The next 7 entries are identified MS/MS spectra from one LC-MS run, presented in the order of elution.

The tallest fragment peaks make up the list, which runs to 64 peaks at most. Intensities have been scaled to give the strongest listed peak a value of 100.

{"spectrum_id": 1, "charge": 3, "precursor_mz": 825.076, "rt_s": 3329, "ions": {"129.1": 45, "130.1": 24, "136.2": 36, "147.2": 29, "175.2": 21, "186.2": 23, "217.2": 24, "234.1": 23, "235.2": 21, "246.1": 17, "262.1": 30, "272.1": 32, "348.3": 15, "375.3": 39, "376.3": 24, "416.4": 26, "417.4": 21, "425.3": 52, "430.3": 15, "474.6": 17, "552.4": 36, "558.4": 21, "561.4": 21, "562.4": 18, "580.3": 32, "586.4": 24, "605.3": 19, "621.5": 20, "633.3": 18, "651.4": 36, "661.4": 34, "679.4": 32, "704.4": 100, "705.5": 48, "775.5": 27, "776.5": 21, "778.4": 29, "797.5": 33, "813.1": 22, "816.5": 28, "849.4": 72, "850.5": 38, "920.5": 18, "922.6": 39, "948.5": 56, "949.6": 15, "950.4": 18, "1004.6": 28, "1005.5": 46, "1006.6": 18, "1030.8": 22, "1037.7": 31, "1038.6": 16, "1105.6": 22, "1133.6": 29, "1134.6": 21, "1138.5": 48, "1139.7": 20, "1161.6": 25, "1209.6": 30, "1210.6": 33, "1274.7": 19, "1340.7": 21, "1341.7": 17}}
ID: VRYAACNAVGQMATDFAPGFQKK
How sure: very likely
Could also be: none close
Matched peaks: y_6+ at 704.4, b_8+ at 849.4, b_9+ at 948.5, b_8++ at 425.3, y_6+ iso1 at 705.5, y_10+ at 1138.5, b_10+ at 1005.5, y_1-H2O+ or b_2++ at 129.1, y_8+ at 922.6, b_8+ iso1 at 850.5, immonium Y at 136.2, y_9+ at 1037.7, y_11+ at 1209.6, b_7+ at 778.4, b_11+ at 1133.6, y_1+ at 147.2, y_7+ at 775.5, y_15++ at 813.1, b_11+ iso1 at 1134.6, b_5+ at 561.4, y_12+ at 1340.7, b_11-H2O++ at 558.4, y_10+ iso1 at 1139.7, y_11++ at 605.3, a_9+ at 920.5, b_10+ iso1 at 1006.6, y_12+ iso1 at 1341.7, b_4++ at 246.1, y_9+ iso1 at 1038.6, b_9+ iso1 at 949.6

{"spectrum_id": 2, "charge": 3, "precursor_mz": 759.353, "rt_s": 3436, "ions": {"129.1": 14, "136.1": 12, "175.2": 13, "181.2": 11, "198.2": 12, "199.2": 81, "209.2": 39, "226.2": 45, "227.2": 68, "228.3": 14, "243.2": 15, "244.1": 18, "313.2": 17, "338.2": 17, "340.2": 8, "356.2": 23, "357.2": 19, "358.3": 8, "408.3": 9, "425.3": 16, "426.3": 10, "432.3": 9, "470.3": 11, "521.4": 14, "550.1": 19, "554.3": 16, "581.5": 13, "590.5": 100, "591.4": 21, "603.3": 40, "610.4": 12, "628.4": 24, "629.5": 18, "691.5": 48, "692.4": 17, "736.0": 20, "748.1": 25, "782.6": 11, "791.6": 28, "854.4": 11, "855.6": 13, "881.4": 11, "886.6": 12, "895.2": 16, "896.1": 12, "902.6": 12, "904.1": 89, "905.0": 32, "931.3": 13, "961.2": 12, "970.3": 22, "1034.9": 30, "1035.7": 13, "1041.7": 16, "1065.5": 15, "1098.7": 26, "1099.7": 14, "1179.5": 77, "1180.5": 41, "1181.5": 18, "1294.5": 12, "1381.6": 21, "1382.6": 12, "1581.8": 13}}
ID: ILENPQSLSDPNNYHEFCR
How sure: very likely
Could also be: none close
Matched peaks: y_9++ at 590.5, y_15++ at 904.1, a_2+ at 199.2, y_9+ at 1179.5, b_2+ at 227.2, y_11++ or y_5+ at 691.5, y_9+ iso1 at 1180.5, y_15+++ at 603.3, b_2-H2O+ at 209.2, y_13++ at 791.6, y_12++ at 748.1, b_3+ at 356.2, y_11+ at 1381.6, b_3-H2O+ at 338.2, y_4+ at 554.3, y_3+ at 425.3, y_8-NH3+ at 1065.5, y_14++ at 855.6, y_1+ at 175.2, y_13+ at 1581.8, immonium Y at 136.1, y_16++ at 961.2, y_10+ at 1294.5, y_11+ iso1 at 1382.6, b_4+ at 470.3, y_13-H2O++ or b_7+ at 782.6, y_6+ at 854.4, y_10+++ at 432.3

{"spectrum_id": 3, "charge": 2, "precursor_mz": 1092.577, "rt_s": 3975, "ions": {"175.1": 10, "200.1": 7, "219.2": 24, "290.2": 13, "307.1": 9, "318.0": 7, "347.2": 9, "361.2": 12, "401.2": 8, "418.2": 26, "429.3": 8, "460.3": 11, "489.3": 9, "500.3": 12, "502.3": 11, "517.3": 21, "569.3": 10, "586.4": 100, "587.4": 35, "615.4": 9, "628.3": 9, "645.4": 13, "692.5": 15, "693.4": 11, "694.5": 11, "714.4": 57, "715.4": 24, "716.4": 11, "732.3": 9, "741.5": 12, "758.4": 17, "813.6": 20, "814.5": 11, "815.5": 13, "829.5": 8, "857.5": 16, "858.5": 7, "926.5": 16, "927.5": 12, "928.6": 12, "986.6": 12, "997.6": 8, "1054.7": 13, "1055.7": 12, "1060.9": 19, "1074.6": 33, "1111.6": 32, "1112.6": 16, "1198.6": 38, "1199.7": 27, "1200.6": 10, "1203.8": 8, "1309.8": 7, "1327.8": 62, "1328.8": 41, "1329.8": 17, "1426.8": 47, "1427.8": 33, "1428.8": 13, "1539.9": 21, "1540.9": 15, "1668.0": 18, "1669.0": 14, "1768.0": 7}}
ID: [Acetyl]-SWALEEWKEGLPTRALQK
How sure: very likely
Could also be: none close
PTMs: acetylation on the N-terminus
Matched peaks: y_12++ at 714.4, y_12+ at 1426.8, y_12+ iso1 at 1427.8, y_7+ at 813.6, b_6+ at 758.4, y_8+ at 926.5, b_8-H2O+ at 1054.7, y_8+ iso1 at 927.5, b_4+ at 500.3, y_7+ iso1 at 814.5, y_5+ at 615.4

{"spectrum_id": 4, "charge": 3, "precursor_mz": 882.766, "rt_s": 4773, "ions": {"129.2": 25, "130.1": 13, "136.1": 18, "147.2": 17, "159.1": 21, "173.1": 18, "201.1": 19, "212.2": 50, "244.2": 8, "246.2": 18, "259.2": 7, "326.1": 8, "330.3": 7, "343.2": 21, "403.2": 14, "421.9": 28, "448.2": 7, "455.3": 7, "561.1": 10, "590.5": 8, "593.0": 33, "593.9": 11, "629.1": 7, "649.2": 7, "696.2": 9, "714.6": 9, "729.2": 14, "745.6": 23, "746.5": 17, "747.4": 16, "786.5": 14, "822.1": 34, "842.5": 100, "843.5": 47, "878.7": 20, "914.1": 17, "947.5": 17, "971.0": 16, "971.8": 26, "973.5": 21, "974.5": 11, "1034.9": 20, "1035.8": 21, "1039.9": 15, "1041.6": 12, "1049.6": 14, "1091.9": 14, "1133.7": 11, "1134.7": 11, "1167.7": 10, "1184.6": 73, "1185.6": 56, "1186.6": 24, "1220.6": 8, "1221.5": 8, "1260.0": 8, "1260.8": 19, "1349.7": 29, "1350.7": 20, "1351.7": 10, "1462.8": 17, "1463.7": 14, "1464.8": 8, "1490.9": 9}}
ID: SKDLCSITVSGEEIPNMPPEMQLK
How sure: very likely
Could also be: none close
Matched peaks: y_7+ at 842.5, y_10+ at 1184.6, y_10+ iso1 at 1185.6, y_7+ iso1 at 843.5, y_10++ at 593.0, b_13+ at 1349.7, y_7++ at 421.9, y_1-H2O+ at 129.2, y_6+ at 745.6, y_8+ at 973.5, b_13+ iso1 at 1350.7, y_1+ at 147.2, b_9+ at 947.5, b_14+ at 1462.8, b_14+ iso1 at 1463.7, y_19-H2O++ at 1041.6, y_8+ iso1 at 974.5, y_10-NH3+ at 1167.7, b_12+ at 1220.6, y_11++ at 649.2

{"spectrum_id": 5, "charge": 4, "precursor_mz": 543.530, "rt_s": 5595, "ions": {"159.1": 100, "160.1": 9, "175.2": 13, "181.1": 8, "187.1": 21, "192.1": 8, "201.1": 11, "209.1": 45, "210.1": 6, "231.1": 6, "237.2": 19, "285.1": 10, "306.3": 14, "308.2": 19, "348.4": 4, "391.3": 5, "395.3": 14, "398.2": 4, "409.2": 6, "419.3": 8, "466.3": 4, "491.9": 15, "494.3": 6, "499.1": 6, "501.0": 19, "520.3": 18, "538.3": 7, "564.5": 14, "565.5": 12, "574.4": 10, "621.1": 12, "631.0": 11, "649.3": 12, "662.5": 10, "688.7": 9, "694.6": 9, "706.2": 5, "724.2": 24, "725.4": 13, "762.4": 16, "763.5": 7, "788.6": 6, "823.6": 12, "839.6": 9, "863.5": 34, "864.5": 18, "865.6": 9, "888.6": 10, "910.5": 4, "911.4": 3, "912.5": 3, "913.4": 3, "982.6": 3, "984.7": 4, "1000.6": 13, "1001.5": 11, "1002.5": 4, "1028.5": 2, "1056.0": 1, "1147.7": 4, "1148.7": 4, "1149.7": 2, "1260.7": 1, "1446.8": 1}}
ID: SVAHVTEADLFHTIETLMR with an M+1 precursor
How sure: very likely
Could also be: none close
PTMs: none
Matched peaks: a_2+ at 159.1, y_7+ at 863.5, y_12++ at 724.2, b_2+ at 187.1, y_8++ at 501.0, y_4+ at 520.3, y_7+ iso1 at 864.5, y_6+ at 762.4, y_2+ at 306.3, b_4+ at 395.3, y_8+ at 1000.6, y_1+ at 175.2, y_5+ at 649.3, y_10++ at 631.0, y_15++ at 888.6, y_9++ at 574.4, y_11++ at 688.7, y_3+ at 419.3, y_6+ iso1 at 763.5, y_13++ at 788.6, b_5+ at 494.3, b_9+ at 910.5, a_5+ at 466.3, b_8++ at 398.2, y_9+ at 1147.7, y_8-H2O+ at 982.6, b_9+ iso1 at 911.4, y_10+ at 1260.7, y_12+ at 1446.8

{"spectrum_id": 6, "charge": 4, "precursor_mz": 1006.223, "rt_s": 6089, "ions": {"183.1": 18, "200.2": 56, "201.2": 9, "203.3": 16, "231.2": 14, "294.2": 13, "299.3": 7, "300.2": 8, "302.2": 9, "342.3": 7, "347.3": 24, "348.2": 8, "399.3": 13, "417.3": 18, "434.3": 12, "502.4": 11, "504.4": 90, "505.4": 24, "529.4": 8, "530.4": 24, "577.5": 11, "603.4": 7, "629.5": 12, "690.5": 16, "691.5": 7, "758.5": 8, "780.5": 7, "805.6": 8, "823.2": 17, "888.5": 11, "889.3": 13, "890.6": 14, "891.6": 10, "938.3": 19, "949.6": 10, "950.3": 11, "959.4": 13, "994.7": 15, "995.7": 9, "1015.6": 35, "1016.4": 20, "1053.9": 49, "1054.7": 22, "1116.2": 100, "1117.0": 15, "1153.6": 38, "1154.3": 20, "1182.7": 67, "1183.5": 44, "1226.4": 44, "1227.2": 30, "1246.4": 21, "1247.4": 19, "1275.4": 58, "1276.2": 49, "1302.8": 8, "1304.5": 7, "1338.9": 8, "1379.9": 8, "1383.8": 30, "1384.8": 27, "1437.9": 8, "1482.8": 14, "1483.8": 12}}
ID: AQFMSLWDGLDTDHSCQVIVMGATNRPQDLDSAIMR
How sure: very likely
Could also be: none close
Matched peaks: y_32+++ at 1182.7, y_34+++ at 1275.4, b_2+ at 200.2, y_29+++ at 1053.9, y_33+++ at 1226.4, y_31+++ at 1153.6, y_28+++ at 1015.6, b_3+ at 347.3, y_17++ at 938.3, b_2-NH3+ at 183.1, y_15++ at 823.2, y_18++ at 994.7, y_5+ at 577.5, y_16++ at 888.5, y_7+ at 805.6, y_25++ at 1379.9, b_24++ at 1304.5

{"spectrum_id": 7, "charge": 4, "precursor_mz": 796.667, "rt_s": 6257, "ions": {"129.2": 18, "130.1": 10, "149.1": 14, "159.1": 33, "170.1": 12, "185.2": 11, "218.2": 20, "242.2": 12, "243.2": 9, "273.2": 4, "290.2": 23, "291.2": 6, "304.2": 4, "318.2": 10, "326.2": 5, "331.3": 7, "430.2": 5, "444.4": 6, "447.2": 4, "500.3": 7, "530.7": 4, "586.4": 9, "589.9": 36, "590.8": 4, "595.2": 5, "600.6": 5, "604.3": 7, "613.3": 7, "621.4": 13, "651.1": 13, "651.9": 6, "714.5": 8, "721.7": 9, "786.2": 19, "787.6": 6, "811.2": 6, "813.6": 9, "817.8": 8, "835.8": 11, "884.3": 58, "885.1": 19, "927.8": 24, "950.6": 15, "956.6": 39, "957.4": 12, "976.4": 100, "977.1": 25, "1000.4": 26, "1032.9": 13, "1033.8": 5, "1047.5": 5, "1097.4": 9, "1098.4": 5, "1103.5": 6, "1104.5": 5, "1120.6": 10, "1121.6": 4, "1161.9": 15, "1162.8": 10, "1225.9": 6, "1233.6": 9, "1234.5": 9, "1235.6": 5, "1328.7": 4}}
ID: WMEACLKEELPSPVELEESLRNGVLLAK
How sure: very likely
Could also be: none close
Matched peaks: y_18++ at 976.4, y_16++ at 884.3, y_26+++ at 956.6, y_16+++ at 589.9, immonium W at 159.1, y_17++ at 927.8, a_2+ at 290.2, y_2+ at 218.2, y_14++ at 786.2, y_1-H2O+ at 129.2, y_21++ at 1161.9, y_19++ at 1032.9, b_5+ at 621.4, y_18+++ at 651.1, y_15++ at 835.8, b_9+ at 1120.6, b_2+ at 318.2, b_10+ at 1233.6, y_13++ at 721.7, y_20++ at 1097.4, b_10+ iso1 at 1234.5, y_22+++ at 817.8, y_7+ at 714.5, y_3+ at 331.3, b_4-H2O+ at 500.3, b_9-NH3+ at 1103.5, y_4+ at 444.4, y_22++ at 1225.9, b_9-NH3+ iso1 at 1104.5, b_9+ iso1 at 1121.6, y_12+ at 1328.7, b_3+ at 447.2

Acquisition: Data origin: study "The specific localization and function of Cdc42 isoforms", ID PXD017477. The sample derives from Homo sapiens. The study asks whether the two splice isoforms of CDC42, the ubiquitous (CDC42u) and the brain isoform (CDC42b), bind different partners. GFP-tagged constitutively active forms of each isoform, and a GFP-only control, were expressed in HEK cells and pulled down with GFP-Trap beads. Co-precipitated proteins were identified by LC-MS/MS with 4 replicates per condition. Recorded for this sample: strain: HEK; material: cell lysate; extract: GFP-Trap immunoprecipitation, on-bead trypsin/LysC digest; time: 2 days after transfection. Proteins were digested with trypsin. Instrument = Orbitrap Fusion; fragmentation = HCD. Fragment tolerance: 0.5 m/z.